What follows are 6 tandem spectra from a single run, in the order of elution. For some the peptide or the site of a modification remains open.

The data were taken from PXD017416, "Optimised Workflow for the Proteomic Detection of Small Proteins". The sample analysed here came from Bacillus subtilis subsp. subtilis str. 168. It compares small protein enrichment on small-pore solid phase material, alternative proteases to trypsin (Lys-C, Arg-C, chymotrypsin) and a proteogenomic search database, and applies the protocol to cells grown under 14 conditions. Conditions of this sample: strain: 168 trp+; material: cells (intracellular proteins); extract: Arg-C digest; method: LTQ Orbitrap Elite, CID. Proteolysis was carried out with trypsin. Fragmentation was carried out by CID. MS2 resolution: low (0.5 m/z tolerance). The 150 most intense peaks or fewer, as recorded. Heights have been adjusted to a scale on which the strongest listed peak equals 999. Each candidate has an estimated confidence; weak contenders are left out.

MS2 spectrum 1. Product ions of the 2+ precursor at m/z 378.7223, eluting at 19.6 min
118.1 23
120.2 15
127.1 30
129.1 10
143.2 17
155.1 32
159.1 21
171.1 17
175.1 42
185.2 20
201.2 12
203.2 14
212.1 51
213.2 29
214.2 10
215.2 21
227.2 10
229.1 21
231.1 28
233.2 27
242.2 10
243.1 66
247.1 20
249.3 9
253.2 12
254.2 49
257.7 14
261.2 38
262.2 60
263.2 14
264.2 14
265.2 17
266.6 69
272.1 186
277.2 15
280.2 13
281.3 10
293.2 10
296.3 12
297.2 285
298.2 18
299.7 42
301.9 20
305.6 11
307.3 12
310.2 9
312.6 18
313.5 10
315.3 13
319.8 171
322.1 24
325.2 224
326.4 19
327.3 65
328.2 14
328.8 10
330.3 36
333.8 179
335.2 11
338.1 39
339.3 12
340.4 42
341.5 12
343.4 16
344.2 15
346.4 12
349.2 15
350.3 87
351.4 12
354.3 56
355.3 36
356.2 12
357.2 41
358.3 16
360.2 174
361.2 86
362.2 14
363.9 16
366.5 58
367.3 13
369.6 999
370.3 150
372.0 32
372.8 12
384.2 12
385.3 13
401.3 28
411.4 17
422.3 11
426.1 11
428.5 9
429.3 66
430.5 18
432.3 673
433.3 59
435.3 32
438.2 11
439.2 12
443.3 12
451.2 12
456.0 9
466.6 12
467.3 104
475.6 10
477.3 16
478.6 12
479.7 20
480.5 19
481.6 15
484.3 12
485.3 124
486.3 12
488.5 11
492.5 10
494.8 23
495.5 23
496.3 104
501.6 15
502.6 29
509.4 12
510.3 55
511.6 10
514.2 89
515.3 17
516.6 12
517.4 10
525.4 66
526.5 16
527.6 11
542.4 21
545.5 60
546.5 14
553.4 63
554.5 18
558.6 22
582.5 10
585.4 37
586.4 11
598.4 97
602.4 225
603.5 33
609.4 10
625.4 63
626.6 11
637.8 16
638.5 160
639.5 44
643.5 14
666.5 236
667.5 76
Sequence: GPGLGLSR
Match confidence: 0.95
Modified residues: none
Precursor neutral mass: 755.430 Da
Ions assigned: 175.1 [y1] | 262.2 [y2] | 432.3 [y4] | 545.5 [y5] | 602.4 [y6] | 350.3 [y7++] | 155.1 [b2] | 212.1 [b3] | 325.2 [b4] | 585.4 [y6-NH3] | 127.1 [a2] | 297.2 [a4] | 467.3 [a6] | 369.6 [parent-H2O++] | 433.3 [y4 isotope] | 546.5 [y5 isotope] | 586.4 [y6-NH3 isotope] | 603.5 [y6 isotope]

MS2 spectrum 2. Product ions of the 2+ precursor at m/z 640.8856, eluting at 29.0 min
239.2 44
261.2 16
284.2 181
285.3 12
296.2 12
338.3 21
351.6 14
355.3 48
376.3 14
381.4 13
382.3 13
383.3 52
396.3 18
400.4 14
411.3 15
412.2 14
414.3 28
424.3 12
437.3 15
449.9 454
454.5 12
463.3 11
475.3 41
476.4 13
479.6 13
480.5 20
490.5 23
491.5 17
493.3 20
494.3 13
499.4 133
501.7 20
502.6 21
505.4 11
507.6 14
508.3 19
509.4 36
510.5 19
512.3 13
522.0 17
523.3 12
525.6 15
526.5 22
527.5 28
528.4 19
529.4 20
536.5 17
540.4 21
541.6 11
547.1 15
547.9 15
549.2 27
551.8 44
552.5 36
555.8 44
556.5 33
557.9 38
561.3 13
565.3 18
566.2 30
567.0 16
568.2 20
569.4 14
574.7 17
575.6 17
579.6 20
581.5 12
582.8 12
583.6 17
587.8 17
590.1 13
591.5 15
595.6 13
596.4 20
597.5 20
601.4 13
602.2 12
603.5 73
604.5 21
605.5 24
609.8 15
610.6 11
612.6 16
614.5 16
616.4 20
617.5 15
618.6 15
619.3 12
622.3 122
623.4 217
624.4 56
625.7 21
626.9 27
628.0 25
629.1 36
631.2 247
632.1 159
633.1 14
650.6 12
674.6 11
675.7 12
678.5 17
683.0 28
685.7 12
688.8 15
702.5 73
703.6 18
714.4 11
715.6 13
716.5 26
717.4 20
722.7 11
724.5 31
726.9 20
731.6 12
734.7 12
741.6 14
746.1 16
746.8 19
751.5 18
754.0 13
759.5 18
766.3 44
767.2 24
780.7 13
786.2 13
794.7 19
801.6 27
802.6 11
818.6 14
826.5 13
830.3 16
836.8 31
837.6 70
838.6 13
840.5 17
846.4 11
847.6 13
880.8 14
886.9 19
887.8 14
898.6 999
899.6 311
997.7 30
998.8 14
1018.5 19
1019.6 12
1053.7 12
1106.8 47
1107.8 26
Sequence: GLLVPVVKNADR
Match confidence: 0.98
Modified residues: none
Precursor neutral mass: 1279.757 Da
Ions assigned: 475.3 [y4] | 603.5 [y5] | 702.5 [y6] | 801.6 [y7] | 898.6 [y8] | 449.9 [y8++] | 997.7 [y9] | 499.4 [y9++] | 284.2 [b3] | 383.3 [b4] | 1106.8 [b11] | 355.3 [a4] | 476.4 [y4 isotope] | 604.5 [y5 isotope] | 703.6 [y6 isotope] | 802.6 [y7 isotope] | 899.6 [y8 isotope] | 998.8 [y9 isotope] | 1107.8 [b11 isotope]

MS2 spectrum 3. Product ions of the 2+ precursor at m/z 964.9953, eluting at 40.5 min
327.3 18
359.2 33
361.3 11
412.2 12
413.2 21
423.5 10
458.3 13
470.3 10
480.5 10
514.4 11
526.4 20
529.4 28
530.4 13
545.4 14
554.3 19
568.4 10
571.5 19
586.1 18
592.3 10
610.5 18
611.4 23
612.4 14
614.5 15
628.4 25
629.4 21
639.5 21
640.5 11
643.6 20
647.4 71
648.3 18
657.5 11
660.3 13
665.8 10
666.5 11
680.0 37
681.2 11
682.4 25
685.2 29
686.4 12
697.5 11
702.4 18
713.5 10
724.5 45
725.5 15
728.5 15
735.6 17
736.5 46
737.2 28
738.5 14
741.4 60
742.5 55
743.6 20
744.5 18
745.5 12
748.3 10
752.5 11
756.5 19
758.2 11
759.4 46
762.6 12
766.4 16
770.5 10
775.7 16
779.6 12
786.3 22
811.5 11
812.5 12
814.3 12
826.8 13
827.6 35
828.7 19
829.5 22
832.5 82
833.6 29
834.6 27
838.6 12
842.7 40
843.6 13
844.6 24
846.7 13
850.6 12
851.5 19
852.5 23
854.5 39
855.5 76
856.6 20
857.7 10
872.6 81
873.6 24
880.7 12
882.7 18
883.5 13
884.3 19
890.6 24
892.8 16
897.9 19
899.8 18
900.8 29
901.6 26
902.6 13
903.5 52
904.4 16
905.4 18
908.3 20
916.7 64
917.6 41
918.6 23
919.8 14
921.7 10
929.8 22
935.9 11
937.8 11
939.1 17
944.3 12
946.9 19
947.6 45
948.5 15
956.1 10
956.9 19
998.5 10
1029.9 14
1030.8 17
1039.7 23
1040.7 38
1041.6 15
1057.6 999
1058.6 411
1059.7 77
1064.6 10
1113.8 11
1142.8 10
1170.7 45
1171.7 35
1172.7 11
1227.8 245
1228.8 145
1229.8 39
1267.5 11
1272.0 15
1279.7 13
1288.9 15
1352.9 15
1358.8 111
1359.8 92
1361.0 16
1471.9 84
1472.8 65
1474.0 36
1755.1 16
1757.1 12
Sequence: MNLVLMGLPGAGKGTQGER
Match confidence: 0.99
Modified residues: none
Precursor neutral mass: 1927.976 Da
Ions assigned: 647.4 [y6] | 832.5 [y8] | 903.5 [y9] | 1057.6 [y11] | 529.4 [y11++] | 1170.7 [y12] | 1227.8 [y13] | 1358.8 [y14] | 680.0 [y14++] | 1471.9 [y15] | 736.5 [y15++] | 842.7 [y17++] | 359.2 [b3] | 759.4 [b7] | 872.6 [b8] | 1039.7 [y11-H2O] | 1040.7 [y11-NH3] | 741.4 [b7-H2O] | 854.5 [b8-H2O] | 855.5 [b8-NH3] | 844.6 [a8] | 648.3 [y6 isotope] | 833.6 [y8 isotope] | 856.6 [b8-NH3 isotope] | 873.6 [b8 isotope] | 904.4 [y9 isotope] | 1041.6 [y11-NH3 isotope] | 1058.6 [y11 isotope] | 1171.7 [y12 isotope] | 1228.8 [y13 isotope] | 1359.8 [y14 isotope] | 1472.8 [y15 isotope]

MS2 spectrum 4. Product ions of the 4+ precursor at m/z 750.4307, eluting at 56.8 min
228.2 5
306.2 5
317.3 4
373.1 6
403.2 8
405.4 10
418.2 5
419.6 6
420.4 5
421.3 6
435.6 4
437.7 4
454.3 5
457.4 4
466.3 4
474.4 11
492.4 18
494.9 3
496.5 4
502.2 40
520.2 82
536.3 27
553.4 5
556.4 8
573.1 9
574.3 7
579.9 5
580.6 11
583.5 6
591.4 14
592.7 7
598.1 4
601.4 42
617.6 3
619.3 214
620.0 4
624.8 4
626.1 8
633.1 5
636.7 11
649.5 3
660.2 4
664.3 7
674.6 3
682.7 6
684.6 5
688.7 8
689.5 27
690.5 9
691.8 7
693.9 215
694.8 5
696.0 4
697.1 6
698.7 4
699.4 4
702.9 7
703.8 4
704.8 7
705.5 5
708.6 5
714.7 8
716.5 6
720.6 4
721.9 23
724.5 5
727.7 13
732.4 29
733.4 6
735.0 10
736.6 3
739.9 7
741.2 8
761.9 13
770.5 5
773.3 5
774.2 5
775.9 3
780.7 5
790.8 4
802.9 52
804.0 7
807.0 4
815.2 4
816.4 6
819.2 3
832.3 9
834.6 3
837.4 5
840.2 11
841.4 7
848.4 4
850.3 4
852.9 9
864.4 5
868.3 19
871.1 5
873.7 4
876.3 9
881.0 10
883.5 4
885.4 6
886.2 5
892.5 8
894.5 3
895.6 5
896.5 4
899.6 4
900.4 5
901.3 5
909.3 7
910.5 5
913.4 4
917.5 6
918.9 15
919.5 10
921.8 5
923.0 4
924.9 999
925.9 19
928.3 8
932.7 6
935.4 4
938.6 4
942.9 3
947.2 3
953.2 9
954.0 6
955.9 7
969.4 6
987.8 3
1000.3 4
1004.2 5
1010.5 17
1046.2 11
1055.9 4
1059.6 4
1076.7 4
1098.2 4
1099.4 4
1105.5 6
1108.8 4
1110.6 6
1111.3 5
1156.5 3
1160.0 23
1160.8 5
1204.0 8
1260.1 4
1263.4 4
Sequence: NIPGVTVVEANGINVLDVVNHEKLLITK
Match confidence: 0.90
Modified residues: none
Precursor neutral mass: 2997.694 Da
Ions assigned: 1160.0 [y21++] | 924.9 [y16++ or y26+++]

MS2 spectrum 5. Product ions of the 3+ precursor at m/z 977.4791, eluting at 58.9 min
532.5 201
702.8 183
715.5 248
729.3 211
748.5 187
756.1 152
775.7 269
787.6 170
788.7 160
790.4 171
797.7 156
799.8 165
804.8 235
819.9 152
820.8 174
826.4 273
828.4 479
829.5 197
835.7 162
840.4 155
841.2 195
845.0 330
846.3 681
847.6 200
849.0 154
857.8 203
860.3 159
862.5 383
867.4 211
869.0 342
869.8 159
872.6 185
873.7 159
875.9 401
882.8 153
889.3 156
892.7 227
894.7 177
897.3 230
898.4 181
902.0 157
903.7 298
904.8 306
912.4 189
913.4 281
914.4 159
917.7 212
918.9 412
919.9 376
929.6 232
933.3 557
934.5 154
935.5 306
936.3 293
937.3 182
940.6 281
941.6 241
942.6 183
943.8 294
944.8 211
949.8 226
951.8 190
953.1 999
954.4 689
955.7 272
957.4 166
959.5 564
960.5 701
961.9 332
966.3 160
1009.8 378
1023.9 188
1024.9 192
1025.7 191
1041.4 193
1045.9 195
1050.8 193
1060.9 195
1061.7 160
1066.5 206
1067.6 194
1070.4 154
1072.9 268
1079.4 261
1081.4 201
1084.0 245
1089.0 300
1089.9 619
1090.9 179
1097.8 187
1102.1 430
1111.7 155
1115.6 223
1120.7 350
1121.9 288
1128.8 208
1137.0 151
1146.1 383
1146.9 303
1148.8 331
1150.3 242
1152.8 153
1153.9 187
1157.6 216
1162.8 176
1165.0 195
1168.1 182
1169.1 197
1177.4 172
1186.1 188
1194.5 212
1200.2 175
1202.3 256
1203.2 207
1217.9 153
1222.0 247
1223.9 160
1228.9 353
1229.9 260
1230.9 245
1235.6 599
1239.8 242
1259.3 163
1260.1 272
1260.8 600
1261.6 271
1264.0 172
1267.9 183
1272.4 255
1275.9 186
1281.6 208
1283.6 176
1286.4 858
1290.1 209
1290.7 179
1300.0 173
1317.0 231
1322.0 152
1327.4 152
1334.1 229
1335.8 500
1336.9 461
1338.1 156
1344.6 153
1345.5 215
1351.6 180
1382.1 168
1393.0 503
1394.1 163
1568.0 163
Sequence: no reliable match
Precursor neutral mass: 2929.415 Da

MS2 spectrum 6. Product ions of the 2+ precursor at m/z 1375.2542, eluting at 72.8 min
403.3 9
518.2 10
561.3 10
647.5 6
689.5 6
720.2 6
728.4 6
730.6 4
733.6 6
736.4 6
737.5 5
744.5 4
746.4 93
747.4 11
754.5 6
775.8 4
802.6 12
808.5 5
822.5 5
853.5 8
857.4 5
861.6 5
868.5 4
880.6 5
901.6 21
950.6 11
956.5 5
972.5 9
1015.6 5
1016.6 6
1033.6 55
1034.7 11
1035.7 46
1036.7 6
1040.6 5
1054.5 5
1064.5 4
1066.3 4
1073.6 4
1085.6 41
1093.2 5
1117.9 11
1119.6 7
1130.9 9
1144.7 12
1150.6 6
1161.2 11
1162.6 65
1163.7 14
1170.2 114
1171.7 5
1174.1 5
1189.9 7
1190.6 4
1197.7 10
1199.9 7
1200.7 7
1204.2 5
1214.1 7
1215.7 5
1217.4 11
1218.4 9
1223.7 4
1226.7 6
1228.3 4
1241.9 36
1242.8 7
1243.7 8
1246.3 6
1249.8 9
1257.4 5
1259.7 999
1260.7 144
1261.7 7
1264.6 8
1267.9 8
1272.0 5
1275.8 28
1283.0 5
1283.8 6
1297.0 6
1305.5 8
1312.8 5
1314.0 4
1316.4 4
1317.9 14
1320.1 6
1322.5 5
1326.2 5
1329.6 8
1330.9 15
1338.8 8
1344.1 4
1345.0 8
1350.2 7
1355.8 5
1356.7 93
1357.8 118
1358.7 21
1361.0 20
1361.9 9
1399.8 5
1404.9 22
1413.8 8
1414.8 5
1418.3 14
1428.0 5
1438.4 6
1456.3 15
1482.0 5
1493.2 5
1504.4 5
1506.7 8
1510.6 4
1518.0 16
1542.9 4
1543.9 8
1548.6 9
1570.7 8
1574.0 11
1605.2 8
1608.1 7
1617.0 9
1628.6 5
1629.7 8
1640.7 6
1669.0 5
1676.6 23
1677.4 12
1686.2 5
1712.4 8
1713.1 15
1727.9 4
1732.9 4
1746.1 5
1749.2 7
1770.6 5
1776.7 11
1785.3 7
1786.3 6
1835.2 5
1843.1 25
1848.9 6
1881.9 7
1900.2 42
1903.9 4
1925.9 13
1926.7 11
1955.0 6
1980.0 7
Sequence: IALLPGDGIGPEVLESATDVLKSVAER
Match confidence: 0.90
Modified residues: none
Precursor neutral mass: 2748.494 Da
Ions assigned: 901.6 [y8] | 1275.8 [y12] | 1404.9 [y13] | 1843.1 [y17] | 1900.2 [y18] | 1035.7 [y20++] | 1170.2 [y23++]